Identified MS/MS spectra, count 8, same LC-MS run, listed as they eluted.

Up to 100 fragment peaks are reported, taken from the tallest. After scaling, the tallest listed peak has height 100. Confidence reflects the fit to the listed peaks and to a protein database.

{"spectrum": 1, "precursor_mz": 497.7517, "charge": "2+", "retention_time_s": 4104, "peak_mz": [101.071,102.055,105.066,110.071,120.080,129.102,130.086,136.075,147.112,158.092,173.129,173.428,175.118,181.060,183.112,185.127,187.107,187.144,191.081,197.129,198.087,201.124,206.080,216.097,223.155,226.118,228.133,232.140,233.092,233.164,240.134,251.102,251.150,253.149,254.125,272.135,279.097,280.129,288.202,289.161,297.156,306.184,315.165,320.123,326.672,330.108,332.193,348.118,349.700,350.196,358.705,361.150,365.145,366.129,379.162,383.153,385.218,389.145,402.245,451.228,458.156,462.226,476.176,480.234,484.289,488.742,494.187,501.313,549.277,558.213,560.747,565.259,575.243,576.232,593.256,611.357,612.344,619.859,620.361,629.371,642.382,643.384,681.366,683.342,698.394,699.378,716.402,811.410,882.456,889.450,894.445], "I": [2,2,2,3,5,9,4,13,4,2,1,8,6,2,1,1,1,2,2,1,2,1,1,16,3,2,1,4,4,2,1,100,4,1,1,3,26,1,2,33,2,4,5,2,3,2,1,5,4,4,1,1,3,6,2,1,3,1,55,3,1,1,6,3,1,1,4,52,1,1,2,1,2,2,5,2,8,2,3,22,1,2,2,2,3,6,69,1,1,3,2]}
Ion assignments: y1 +R at 175.118; y2 +G at 232.140; y3 +G at 289.161; y4 +I at 402.245; y5 +V at 501.313; y6 +Q at 629.371; y7 +S at 716.402; y7^2 at 358.705; b2 +DY at 279.097; b3 +S at 366.129; b4 +Q at 494.187; b5 +V at 593.256; y1-NH3 at 158.092; y3-NH3 at 272.135; y4-NH3 at 385.218; y5-NH3 at 484.289; y6-NH3 at 612.344; y7-H2O at 698.394; y7-NH3 at 699.378; y7-H2O^2 at 349.700; y7-NH3^2 at 350.196; b3-H2O at 348.118; b4-H2O at 476.176; b5-H2O at 575.243; b5-NH3 at 576.232; a2 at 251.102; a5 at 565.259; precursor-H2O^2 at 488.742; internal SQ-H2O at 198.087; internal SQ at 216.097; internal QV at 228.133; internal SQV-H2O at 297.156; internal SQV at 315.165; internal YSQ-H2O at 361.150; internal YSQ at 379.162; immonium Q at 101.071; immonium Y at 136.075
First choice: DYSQVIGGR [firm]
Precursor mass error: +0.9 ppm | Intensity explained: 80% | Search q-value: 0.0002 | Precursor neutral mass: 993.489 Da

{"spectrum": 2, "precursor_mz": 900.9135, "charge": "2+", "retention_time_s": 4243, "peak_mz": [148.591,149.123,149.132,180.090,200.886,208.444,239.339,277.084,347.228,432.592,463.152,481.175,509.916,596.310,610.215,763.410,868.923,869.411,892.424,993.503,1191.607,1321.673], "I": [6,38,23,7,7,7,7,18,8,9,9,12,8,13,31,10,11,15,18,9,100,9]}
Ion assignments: y3 +TVK at 347.228; y7 at 763.410; y9 +TE at 993.503; y11 +PT at 1191.607; y11^2 at 596.310; b4 at 481.175; b5 +E at 610.215; internal EM(+15.99) at 277.084
First choice: FGEM(+15.99)EPTTETTDVTVK [good]
Precursor mass error: -0.6 ppm | Intensity explained: 53% | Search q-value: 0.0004 | Protein's organism: Enterocloster hominis | Precursor neutral mass: 1799.812 Da

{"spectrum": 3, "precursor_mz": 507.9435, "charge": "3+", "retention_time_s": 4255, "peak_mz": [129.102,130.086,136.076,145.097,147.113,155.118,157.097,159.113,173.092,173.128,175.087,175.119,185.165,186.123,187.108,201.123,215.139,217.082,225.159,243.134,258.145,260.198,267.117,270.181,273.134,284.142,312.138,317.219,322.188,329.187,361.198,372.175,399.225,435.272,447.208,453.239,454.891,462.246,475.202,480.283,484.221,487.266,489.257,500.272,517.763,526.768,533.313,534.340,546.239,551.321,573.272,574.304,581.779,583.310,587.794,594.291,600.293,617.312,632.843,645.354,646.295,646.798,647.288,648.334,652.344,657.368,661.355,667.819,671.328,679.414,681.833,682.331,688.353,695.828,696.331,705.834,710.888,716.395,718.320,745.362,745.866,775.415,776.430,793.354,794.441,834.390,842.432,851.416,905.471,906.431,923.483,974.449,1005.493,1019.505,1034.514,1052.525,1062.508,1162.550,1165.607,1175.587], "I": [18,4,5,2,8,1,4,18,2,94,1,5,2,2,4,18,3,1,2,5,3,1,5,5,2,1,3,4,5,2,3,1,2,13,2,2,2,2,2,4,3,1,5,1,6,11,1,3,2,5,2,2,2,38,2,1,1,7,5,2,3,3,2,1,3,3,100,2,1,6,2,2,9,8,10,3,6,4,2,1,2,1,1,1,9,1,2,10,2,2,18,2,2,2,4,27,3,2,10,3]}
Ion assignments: y1 +K at 147.113; y2 +I at 260.198; y3 +G at 317.219; y3^2 at 159.113; y4 +Y at 480.283; y5 +A at 551.321; y6 +K at 679.414; y7 +D at 794.441; y8 +E at 923.483; y8^2 at 462.246; y9 +E at 1052.525; y9^2 at 526.768; y10 +I at 1165.607; y10^2 at 583.310; y11^2 +V at 632.843; y12^2 +G at 661.355; y13^2 +V at 710.888; b2 +TV at 201.123; b3 +G at 258.145; b13^2 at 688.353; y1-H2O at 129.102; y1-NH3 at 130.086; y7-H2O at 776.430; y8-H2O at 905.471; y8-H2O^2 at 453.239; y9-H2O at 1034.514; y9-H2O^2 at 517.763; y10-H2O^2 at 574.304; y12-H2O^2 at 652.344; a2 at 173.128; internal VG at 157.097; internal IE-CO at 215.139; internal IE at 243.134; internal GVI at 270.181; internal IEE at 372.175; internal GVIE at 399.225; immonium Y at 136.076
First choice: TVGVIEEDKAYGIK [firm]
Precursor mass error: +0.0 ppm | Intensity explained: 72% | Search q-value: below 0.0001 | Protein's organism: [Clostridium] asparagiforme | Precursor neutral mass: 1520.809 Da

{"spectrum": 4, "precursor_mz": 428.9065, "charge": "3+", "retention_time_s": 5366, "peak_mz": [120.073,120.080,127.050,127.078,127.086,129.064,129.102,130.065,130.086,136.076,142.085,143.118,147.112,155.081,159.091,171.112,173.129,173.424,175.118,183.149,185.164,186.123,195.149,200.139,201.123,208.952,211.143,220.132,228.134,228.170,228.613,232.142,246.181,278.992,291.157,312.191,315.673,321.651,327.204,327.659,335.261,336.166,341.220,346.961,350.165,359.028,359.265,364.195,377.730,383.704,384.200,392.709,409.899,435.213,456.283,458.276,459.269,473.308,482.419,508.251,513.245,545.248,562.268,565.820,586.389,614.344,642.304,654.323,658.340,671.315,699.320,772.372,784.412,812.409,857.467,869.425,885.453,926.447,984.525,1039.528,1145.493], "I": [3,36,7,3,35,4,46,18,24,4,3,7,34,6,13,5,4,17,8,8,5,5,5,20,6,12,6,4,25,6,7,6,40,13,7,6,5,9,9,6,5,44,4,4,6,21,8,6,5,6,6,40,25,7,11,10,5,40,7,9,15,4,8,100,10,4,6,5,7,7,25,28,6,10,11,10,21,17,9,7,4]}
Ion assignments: y1 +K at 147.112; y2 +V at 246.181; y3 +I at 359.265; y4 +N at 473.308; y5 +L at 586.389; y9^2 at 565.820; y10^2 +P at 614.344; y10^3 at 409.899; b2 +GP at 155.081; b5 +SRD at 513.245; b6 +W at 699.320; b6^2 at 350.165; b7 +L at 812.409; b8 +N at 926.447; b9 +I at 1039.528; y1-H2O at 129.102; y1-NH3 at 130.086; y2-H2O at 228.170; y4-NH3 at 456.283; a2 at 127.086; a7 at 784.412; internal NIV at 327.204; internal LNI at 341.220; internal SRDW at 545.248; immonium W at 159.091
First choice: GPSRDWLNIVK [firm]
Precursor mass error: -0.7 ppm | Intensity explained: 47% | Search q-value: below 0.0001 | Precursor neutral mass: 1283.698 Da

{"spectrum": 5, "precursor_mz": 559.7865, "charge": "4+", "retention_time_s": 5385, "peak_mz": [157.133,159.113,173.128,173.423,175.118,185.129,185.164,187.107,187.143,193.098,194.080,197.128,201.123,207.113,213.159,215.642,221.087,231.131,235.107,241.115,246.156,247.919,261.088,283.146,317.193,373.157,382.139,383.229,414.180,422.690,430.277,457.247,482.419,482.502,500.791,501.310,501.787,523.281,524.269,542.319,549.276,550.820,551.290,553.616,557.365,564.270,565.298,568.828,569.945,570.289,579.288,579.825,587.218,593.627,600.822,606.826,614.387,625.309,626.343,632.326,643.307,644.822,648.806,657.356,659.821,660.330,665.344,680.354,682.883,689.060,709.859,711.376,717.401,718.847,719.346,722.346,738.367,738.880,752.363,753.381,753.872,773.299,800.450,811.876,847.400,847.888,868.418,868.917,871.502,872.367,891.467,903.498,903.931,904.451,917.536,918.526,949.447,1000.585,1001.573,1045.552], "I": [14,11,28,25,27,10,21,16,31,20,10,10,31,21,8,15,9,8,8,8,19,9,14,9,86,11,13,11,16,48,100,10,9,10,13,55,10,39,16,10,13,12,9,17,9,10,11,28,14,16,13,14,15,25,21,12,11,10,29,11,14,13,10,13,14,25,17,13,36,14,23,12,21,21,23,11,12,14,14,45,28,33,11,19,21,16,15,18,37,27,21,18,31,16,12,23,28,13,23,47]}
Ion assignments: y1 +R at 175.118; y2 +A at 246.156; y3 +A at 317.193; y4 +L at 430.277; y4^2 at 215.642; y5 +A at 501.310; y8 +GEL at 800.450; y9 +A at 871.502; y11^2 +HK at 568.828; y12^2 +D at 626.343; y13^2 +L at 682.883; b5 at 587.218; b6 +W at 773.299; b7 +V at 872.367; b12^2 at 718.847; b14^2 +GE at 811.876; b15^2 +L at 868.418; b16^2 +A at 903.931; a2 at 193.098; b12^2 13C at 719.346; b15^2 13C at 868.917
First choice: GYDHNWVLDHKAGELALAAR [firm]
Precursor mass error: -0.7 ppm | Intensity explained: 34% | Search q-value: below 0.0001 | Precursor neutral mass: 2235.117 Da

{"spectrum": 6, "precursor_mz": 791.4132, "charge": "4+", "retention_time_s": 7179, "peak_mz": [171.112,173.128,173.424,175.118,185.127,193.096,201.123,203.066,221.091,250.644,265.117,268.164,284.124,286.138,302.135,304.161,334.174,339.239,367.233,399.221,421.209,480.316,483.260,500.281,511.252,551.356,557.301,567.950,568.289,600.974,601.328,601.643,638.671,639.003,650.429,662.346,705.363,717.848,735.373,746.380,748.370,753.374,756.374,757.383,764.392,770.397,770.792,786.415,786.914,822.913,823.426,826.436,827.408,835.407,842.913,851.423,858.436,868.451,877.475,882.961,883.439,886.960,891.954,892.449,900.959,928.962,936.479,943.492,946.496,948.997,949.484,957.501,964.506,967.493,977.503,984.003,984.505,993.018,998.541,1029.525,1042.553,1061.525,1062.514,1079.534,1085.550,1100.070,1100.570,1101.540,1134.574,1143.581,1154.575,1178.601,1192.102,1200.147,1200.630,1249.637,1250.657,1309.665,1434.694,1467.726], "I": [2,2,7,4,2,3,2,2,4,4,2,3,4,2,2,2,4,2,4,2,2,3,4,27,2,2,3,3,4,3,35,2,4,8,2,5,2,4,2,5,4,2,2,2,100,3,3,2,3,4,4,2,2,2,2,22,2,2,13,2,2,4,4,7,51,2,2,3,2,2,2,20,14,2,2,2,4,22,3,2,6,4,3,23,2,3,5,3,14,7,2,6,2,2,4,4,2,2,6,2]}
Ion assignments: y1 +R at 175.118; y2 +E at 304.161; y4 +PV at 500.281; y4^2 at 250.644; y5 +T at 601.328; y6 +Y at 764.392; y7 +I at 877.475; y8 +S at 964.506; y9 +D at 1079.534; y10 +V at 1178.601; y11 +A at 1249.637; b2 +GY at 221.091; b3 +I at 334.174; b4 +S at 421.209; b7 +ADK at 735.373; b9 +NK at 977.503; b13 at 1434.694; b13^2 at 717.848; b14^3 +P at 511.252; b15^2 +I at 822.913; b16^2 +G at 851.423; b16^3 at 567.950; b17^2 +V at 900.959; b17^3 at 600.974; b18^2 +I at 957.501; b18^3 at 638.671; b19^2 +A at 993.018; b19^3 at 662.346; b20^2 +V at 1042.553; b21^2 +D at 1100.070; b22^2 +S at 1143.581; y4-NH3 at 483.260; y6-H2O at 746.380; y8-H2O at 946.496; y9-H2O at 1061.525; y9-NH3 at 1062.514; b16-NH3^2 at 842.913; b17-H2O^2 at 891.954; b17-NH3^2 at 892.449; b19-NH3^2 at 984.505; b22-H2O^2 at 1134.574; a2 at 193.096; precursor-H2O^4 at 786.914; internal IG at 171.112; internal IS-CO at 173.128; internal IA at 185.127; internal IS at 201.123; internal DS at 203.066; internal YT at 265.117; internal PIG at 268.164; internal VDS-H2O at 284.124; internal AVD at 286.138; internal VDS at 302.135; internal PIGV at 367.233; internal IAVD at 399.221; internal PIGVI at 480.316; internal PIGVIA at 551.356; b16^3 13C at 568.289; b18^3 13C at 639.003; b21^2 13C at 1100.570
First choice: GYISADKNKNDDLPIGVIAVDSIYTPVER [firm]
Precursor mass error: -0.2 ppm | Intensity explained: 84% | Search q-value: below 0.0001 | Protein's organism: Enterocloster citroniae | Precursor neutral mass: 3161.624 Da

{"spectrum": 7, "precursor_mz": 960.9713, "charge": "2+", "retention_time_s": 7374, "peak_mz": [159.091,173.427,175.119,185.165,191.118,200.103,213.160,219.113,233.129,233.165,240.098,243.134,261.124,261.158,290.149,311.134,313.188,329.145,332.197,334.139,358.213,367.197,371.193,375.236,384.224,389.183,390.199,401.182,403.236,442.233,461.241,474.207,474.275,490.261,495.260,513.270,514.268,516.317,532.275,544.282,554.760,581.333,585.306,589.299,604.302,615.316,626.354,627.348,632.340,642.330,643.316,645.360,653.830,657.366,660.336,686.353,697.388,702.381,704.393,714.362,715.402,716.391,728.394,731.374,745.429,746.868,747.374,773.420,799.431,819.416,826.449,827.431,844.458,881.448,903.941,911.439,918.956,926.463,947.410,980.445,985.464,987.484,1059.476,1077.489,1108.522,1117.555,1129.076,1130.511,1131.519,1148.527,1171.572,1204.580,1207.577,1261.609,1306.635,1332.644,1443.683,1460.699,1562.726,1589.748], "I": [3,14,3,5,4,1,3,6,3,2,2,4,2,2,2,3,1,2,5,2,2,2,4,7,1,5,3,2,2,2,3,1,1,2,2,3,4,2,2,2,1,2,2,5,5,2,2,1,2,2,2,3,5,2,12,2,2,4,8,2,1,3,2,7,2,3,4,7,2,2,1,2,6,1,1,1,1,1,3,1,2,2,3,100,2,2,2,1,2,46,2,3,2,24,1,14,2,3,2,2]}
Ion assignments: y1 +R at 175.119; y3 +TV at 375.236; y4 +D at 490.261; y6 +TL at 704.393; y7 +D at 819.416; y8 +C[+58.0055] at 980.445; y9 +P at 1077.489; y10 +A at 1148.527; y11 +L at 1261.609; y12 +A at 1332.644; y13 +Q at 1460.699; y14 +E at 1589.748; b2 +AF at 219.113; b3 +L at 332.197; b4 +E at 461.241; b5 +Q at 589.299; b6 +A at 660.336; b7 +L at 773.420; b8 +A at 844.458; y3-NH3 at 358.213; y9-H2O at 1059.476; y10-H2O at 1130.511; y13-NH3 at 1443.683; b6-H2O at 642.330; b8-H2O at 826.449; b8-NH3 at 827.431; a2 at 191.118; a6 at 632.340; a7 at 745.429; internal QA at 200.103; internal FL-CO at 233.165; internal LE at 243.134; internal FL at 261.158; internal EQA-H2O at 311.134; internal QAL at 313.188; internal EQA at 329.145; internal LEQ at 371.193; internal QALA at 384.224; internal LEQA at 442.233; y10-H2O 13C at 1131.519
First choice: AFLEQALAPC[+58.0055]DTLDTVR [good]
Precursor neutral mass: 1919.928 Da

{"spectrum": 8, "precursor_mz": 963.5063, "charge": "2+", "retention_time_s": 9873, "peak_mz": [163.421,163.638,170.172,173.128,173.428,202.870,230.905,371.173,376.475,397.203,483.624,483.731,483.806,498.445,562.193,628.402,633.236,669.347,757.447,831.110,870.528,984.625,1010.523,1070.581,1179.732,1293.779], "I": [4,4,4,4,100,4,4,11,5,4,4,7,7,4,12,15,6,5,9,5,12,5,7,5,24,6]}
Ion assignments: y6 at 628.402; y7 +E at 757.447; y8 +L at 870.528; y11 +PVL at 1179.732; y12 +N at 1293.779; b5 at 562.193; b6 +A at 633.236
First choice: (-17.03)-QGFMDANPVLLEPIASLK [good]
Precursor mass error: +0.6 ppm | Intensity explained: 30% | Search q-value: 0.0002 | Protein's organism: Enterocloster citroniae | Precursor neutral mass: 1924.998 Da

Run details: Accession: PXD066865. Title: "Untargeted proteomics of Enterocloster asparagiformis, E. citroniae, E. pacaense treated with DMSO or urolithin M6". The sample: material: cell lysate; treatment: vehicle (DMSO); time: 4 h. For digestion, trypsin was used. The instrument was Orbitrap Fusion.